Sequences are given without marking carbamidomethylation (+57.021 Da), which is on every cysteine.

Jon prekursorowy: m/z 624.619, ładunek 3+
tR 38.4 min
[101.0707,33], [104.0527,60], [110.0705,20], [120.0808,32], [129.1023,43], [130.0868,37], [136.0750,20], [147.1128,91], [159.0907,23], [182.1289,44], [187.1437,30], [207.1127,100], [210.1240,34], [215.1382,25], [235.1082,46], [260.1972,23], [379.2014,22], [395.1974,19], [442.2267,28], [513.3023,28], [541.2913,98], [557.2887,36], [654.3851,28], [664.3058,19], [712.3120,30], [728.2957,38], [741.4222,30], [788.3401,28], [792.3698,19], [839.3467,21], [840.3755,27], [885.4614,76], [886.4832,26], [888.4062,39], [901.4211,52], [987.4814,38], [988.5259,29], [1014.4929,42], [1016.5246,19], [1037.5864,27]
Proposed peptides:
  GRPMVISSGMQSM(+15.99)DTMK	about even, 55%
  GRPMVISSGMQSMDTM(+15.99)K	less likely, 30%
  GRPMVISSGM(+15.99)QSMDTMK	less likely, 10%
These differ only in where the modification sits.
Protein: N-acetylneuraminate-9-phosphate synthase (NANS, Q9NR45); Protein positions: 150-166; Observed mass: 1870.835 Da
Fragment matches, assuming the first:
ion	m/z
y1 +K	147.1128
y3 +TM	379.2014
y6 +SM(+15.99)D	728.2957
b4	442.2267
b5 +V	541.2913
b9	885.4614
y1-H2O	129.1023
y1-NH3	130.0868
imm(Q)	101.0707
imm(M)	104.0527

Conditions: Source organism: Homo sapiens. Enzyme used for proteolysis: trypsin. Fragmentation method: HCD.